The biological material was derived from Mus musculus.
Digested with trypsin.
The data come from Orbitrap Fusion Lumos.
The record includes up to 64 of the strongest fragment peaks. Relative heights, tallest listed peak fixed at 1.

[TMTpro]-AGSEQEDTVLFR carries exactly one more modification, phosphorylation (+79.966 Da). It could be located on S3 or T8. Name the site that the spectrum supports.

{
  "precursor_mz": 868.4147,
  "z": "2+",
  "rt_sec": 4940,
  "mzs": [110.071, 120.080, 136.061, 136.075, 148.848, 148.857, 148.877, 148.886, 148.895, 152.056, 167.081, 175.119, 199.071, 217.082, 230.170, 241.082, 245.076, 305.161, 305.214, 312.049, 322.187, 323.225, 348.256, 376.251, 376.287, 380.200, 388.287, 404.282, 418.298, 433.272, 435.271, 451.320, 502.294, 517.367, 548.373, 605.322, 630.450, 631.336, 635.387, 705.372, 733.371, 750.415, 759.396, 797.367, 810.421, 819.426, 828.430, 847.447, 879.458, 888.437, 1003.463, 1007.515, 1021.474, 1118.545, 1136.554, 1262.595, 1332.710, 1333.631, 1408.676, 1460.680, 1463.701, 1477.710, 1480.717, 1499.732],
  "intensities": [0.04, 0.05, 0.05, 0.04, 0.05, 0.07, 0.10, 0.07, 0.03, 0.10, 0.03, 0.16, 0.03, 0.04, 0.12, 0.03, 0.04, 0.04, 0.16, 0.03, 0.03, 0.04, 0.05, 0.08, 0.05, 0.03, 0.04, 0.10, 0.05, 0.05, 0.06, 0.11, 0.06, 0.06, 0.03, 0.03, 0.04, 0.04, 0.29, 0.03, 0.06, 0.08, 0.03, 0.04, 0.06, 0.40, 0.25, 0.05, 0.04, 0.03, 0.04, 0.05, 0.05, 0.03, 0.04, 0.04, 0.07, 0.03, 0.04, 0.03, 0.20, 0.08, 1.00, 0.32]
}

Placement on S3 fits y5 at 635.387, y6 at 750.415 and y8 at 1007.515; placement on T8 does not. The peptide is [TMTpro]-AGS[Phospho]EQEDTVLFR; the site is S3.

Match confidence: 99%
Peak assignments:
- 819.43: prec-H3PO4^2+
- 635.39: y5
- 305.21: tag ion
- 175.12: y1
- 376.25: b1
- 750.42: y6
- 435.27: y3
- 502.29: b3-H3PO4
- 120.08: immonium F
- 433.27: b2
- 348.26: a1
- 1007.52: y8
- 1262.60: y11-H3PO4
- 631.34: b4-H3PO4
- 1136.55: y9
- 1003.46: b7-H3PO4
- 879.46: y7
- 305.16: y2-NH3
- 322.19: y2
- 759.40: b5-H3PO4
- 1118.55: y9-H2O
- 888.44: b6-H3PO4